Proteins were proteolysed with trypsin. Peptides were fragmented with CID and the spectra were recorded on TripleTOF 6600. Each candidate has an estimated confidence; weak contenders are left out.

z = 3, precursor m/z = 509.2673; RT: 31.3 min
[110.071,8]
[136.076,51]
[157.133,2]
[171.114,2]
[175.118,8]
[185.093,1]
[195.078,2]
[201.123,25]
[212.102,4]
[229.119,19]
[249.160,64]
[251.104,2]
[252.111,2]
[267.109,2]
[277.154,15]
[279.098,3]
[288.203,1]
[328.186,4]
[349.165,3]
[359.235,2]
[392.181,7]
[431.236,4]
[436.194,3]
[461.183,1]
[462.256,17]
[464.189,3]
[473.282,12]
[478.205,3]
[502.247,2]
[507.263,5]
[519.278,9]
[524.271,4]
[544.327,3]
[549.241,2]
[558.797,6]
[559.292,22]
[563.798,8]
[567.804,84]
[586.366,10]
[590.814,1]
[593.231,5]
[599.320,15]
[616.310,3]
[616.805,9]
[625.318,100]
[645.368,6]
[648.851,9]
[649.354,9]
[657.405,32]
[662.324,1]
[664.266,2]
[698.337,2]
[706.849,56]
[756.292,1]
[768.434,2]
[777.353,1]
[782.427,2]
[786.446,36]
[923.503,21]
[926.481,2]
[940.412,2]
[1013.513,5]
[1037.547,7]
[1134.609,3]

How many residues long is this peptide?
Peptide length = 13 residues.

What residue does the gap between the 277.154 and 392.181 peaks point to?
The gap amounts to 115.027; the matching residue is aspartate (D) at residue mass 115.027.

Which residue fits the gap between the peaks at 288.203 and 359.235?
The gap amounts to 71.032; the matching residue is alanine (A) at residue mass 71.037.

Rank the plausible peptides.
LYDPNHEALNALR (confidence 99%)

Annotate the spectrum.
- Imm-H, 110.071
- Imm-Y, 136.076
- y(1), 175.118
- int PN, 212.102
- a(2), 249.160
- int YD-CO, 251.104
- int NH, 252.111
- int HE, 267.109
- b(2), 277.154
- int YD, 279.098
- y(2), 288.203
- y(3), 359.235
- b(3), 392.181
- y(8)^2, 462.256
- int DPNH, 464.189
- y(4), 473.282
- int PNHE, 478.205
- y(9)^2, 519.278
- int PNHEA, 549.241
- y(10)-H2O^2, 558.797
- y(10)-NH3^2, 559.292
- y(10)^2, 567.804
- y(5), 586.366
- y(11)-H2O^2, 616.310
- y(11)-NH3^2, 616.805
- y(11)^2, 625.318
- y(6), 657.405
- int PNHEAL, 662.324
- y(12)-NH3^2, 698.337
- y(12)^2, 706.849
- y(7)-H2O, 768.434
- y(7), 786.446
- y(8), 923.503
- b(8), 940.412
- y(9), 1037.547
- y(10), 1134.609

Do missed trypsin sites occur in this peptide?
Missed cleavages: none.